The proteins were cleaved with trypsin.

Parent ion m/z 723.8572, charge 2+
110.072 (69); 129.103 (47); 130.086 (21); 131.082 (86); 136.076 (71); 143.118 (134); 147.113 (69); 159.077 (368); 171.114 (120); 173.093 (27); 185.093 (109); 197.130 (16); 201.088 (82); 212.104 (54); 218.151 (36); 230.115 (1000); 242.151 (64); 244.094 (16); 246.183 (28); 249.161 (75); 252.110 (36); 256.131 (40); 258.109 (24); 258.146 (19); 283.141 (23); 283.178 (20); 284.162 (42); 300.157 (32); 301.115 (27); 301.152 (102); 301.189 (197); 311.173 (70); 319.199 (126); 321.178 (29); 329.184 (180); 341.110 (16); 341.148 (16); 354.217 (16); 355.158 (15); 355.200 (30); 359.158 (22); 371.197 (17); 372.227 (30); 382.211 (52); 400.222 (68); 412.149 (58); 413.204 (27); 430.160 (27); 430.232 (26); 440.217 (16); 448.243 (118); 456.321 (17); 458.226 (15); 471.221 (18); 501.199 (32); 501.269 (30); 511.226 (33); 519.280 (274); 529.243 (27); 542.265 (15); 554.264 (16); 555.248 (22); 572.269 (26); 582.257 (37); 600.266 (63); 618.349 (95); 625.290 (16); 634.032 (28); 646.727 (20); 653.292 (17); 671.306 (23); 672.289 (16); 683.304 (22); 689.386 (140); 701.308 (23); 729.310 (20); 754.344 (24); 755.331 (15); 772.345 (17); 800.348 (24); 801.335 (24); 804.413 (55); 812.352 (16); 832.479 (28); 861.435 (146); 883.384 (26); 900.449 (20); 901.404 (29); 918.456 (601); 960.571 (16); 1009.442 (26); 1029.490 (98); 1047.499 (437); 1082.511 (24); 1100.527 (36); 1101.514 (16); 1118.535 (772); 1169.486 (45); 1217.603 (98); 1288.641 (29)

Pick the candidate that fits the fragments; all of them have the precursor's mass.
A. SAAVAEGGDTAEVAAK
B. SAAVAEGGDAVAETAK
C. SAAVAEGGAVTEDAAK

Option B. Looking at matched b and y ions, we get 14 for A, 18 for B and 13 for C.

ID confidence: firm
Annotation:
mz,ion
230.115,b3
1118.535,y12
918.456,y10
1047.499,y11
159.077,b2
519.280,y5
301.189,y3-H2O
329.184,b4
861.435,y9
689.386,y7
143.118,internal AV-CO
319.199,y3
171.114,internal AV
448.243,y4
1029.490,y11-H2O
1217.603,y13
618.349,y6
131.082,a2
201.088,internal AE
311.173,b4-H2O
147.113,y1
400.222,b5
242.151,internal AAV
804.413,y8
212.104,b3-H2O
382.211,b5-H2O
129.103,y1-H2O
1100.527,y12-H2O
218.151,y2
300.157,internal VAE
501.269,y5-H2O
372.227,a5
1288.641,y14
173.093,internal TA
301.115,internal GGDA
430.232,y4-H2O
258.109,internal AEG
130.086,y1-NH3
900.449,y10-H2O
371.197,internal AVAE
244.094,internal EGG
1101.514,y12-NH3
625.290,b8-H2O